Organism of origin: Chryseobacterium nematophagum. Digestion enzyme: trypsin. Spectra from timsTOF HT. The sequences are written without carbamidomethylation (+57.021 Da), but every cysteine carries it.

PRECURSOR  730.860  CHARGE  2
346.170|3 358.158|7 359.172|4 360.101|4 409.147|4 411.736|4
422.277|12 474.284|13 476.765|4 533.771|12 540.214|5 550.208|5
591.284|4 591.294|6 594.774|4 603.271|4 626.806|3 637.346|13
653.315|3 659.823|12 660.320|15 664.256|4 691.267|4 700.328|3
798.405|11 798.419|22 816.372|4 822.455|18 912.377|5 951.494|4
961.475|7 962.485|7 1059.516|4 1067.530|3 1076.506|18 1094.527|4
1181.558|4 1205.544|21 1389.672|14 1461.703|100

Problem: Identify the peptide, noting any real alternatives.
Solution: AAIEN(deam)YGGFDKFK
Probability correct: 99%

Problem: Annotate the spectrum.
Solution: y3 at 422.277, y10-NH3++ at 594.774, y10++ at 603.271, y11++ at 659.823, y11++ 13C at 660.320, y7 at 798.419, y8 at 961.475, y8 13C at 962.485, y9 at 1076.506, y10 at 1205.544, y12 at 1389.672

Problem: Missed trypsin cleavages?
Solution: 1, C-terminal to K11.

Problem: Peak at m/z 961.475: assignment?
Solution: m/z 961.475 corresponds to y8, i.e. the last 8 residues (YGGFDKFK), charge 1+.

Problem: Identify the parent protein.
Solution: Superoxide dismutase (D1632_03205, A0A3M7LE33), residues 97 to 109 (shared; other genes: 1).